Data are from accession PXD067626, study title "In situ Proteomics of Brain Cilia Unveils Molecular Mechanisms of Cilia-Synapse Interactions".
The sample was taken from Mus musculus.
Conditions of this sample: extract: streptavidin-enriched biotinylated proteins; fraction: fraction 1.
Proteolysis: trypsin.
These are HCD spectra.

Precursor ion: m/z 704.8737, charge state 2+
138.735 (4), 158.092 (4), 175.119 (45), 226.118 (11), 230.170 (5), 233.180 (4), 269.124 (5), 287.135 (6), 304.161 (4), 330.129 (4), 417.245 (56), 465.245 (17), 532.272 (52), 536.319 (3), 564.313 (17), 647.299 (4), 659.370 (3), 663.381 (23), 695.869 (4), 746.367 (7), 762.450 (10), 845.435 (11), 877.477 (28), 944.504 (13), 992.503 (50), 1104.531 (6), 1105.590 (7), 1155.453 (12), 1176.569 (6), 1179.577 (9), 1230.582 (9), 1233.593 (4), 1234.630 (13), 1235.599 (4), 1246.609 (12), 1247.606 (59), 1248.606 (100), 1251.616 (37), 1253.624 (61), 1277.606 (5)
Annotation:
175.12	y1 +R
304.16	y2 +E
417.25	y3 +I
532.27	y4 +D
647.30	y5 +D
746.37	y6 +V
845.44	y7 +V
944.50	y8 +V
465.25	b1 +(+304.21)-C(+57.02)
564.31	b2 +V
663.38	b3 +V
762.45	b4 +V
877.48	b5 +D
992.50	b6 +D
1105.59	b7 +I
1234.63	b8 +E
158.09	y1-NH3
287.14	y2-NH3
536.32	a2
695.87	prec-H2O^2
330.13	int. VDD
ID: (+304.21)-C(+57.02)VVVDDIER
Confidence: 0.99
PTMs: a TMTpro tag on the N-terminus and carbamidomethylation on C1 | Elemental formula: C53[13C]7H102N14[15N]2O20S | Theoretical neutral mass: 1407.7353 Da | Error: -1.7 ppm | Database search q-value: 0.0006 | From protein: Vesicle-fusing ATPase (Nsf, P46460) | Taxon: Mus musculus | Observed mass: 1407.733 Da | Stretches of unproven order: none